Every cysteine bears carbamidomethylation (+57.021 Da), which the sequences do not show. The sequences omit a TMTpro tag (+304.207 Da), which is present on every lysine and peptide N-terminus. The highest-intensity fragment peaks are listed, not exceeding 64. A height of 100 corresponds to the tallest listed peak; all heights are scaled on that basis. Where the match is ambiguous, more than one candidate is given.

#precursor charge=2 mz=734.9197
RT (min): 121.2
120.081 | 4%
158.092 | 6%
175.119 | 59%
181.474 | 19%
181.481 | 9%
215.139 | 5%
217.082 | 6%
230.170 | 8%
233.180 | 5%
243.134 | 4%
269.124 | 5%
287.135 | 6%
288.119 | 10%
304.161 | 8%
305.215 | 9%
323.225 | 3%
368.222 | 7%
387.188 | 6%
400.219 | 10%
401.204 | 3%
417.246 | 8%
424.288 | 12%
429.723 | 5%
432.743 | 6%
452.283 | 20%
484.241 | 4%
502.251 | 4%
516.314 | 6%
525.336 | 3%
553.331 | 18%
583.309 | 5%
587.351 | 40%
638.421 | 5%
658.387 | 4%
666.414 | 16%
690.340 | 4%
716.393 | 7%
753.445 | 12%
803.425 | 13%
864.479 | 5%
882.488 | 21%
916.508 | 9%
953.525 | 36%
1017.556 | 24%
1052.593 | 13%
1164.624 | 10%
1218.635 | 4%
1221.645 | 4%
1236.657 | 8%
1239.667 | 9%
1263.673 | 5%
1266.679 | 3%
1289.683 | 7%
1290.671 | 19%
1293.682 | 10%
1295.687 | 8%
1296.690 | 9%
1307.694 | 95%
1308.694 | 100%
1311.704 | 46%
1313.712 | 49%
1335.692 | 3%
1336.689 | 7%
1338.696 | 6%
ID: FTISEAVLER (99%)
Formula: C60[13C]7H110N14[15N]2O20
Calculated monoisotopic mass: 1467.8258 Da
Mass error: -0.6 ppm
Matched intensity: 45%
Backbone bonds with an ion: 9 of 9
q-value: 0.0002
Observed mass: 1467.825 Da
Order not shown by the fragments: none
Identified fragments:
Imm-F 120.081
y1-NH3 158.092
y1 175.119
int(TI) 215.139
int(SE) 217.082
int(LE) 243.134
y2-NH3 287.135
int(SEA) 288.119
y2 304.161
cleaved tag 305.215
int(SEAV) 387.188
y3-NH3 400.219
int(ISEA) 401.204
y3 417.246
a1 424.288
b1 452.283
y4 516.314
a2 525.336
b2 553.331
y5 587.351
a3 638.421
b3 666.414
y6 716.393
b4 753.445
y7 803.425
b5-H2O 864.479
b5 882.488
y8 916.508
b6 953.525
y9 1017.556
b7 1052.593

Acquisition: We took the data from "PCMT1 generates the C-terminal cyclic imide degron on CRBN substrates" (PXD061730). Species in the dataset: Homo sapiens and Mus musculus. The sample: run type: fraction series; material: hippocampus; tmt channels: wild type and Crbn knockout mice (4 each); fraction: 10. Enzyme: trypsin. The instrument was Orbitrap Eclipse, and the fragmentation method was HCD.